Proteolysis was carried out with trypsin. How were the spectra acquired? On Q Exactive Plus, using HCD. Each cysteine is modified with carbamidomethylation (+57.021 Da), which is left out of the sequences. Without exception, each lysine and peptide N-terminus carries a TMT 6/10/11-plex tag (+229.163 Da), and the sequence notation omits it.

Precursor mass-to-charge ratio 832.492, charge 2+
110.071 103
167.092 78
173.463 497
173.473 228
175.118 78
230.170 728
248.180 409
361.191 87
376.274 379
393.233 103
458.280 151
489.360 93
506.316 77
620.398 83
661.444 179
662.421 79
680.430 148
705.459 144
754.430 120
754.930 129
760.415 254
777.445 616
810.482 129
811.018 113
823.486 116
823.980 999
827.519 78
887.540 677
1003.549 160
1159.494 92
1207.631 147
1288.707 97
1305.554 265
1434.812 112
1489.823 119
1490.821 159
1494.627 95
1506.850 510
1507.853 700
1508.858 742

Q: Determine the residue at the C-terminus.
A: K = lysine.

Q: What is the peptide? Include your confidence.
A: YLRDPETALK (99%)

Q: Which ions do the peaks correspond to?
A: 230.170 -> cleaved tag | 376.274 -> y1 | 393.233 -> b1 | 489.360 -> y2 | 506.316 -> b2 | 661.444 -> y4 | 662.421 -> b3 | 760.415 -> b4-NH3 | 777.445 -> b4 | 823.486 -> prec-H2O^2 | 823.980 -> prec-NH3^2 | 887.540 -> y6 | 1288.707 -> b9

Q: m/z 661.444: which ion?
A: The peak at m/z 661.444 is y4: the last 4 residues (TALK), charge 1+.

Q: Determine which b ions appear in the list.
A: b1, b2, b3, b4 and b9.